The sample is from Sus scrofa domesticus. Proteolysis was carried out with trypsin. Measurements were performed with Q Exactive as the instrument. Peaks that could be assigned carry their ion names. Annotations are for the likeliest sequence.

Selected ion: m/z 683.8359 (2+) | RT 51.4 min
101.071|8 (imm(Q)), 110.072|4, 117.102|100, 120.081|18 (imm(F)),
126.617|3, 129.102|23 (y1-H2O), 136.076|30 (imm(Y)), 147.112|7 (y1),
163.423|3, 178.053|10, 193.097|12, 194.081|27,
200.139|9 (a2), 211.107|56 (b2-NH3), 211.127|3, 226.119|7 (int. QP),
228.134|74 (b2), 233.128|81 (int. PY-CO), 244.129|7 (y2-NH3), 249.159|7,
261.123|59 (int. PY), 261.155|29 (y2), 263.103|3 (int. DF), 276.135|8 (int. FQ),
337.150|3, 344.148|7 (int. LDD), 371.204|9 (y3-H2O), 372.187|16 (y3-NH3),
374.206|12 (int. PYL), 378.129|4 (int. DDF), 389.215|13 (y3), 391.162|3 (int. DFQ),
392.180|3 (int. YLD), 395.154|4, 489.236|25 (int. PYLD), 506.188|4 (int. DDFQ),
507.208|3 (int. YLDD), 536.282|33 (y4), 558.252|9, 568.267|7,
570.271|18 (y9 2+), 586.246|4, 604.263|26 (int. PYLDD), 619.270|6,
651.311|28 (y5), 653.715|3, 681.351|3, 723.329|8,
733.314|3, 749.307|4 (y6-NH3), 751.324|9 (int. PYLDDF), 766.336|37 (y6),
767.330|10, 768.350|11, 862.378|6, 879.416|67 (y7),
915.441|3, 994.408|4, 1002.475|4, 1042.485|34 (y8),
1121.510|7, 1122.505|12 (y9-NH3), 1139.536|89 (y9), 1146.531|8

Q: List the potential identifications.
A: VQPYLDDFQNK (very strong)

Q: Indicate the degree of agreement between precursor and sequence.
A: The calculated m/z comes out at 683.8355, for an error of +0.6 ppm.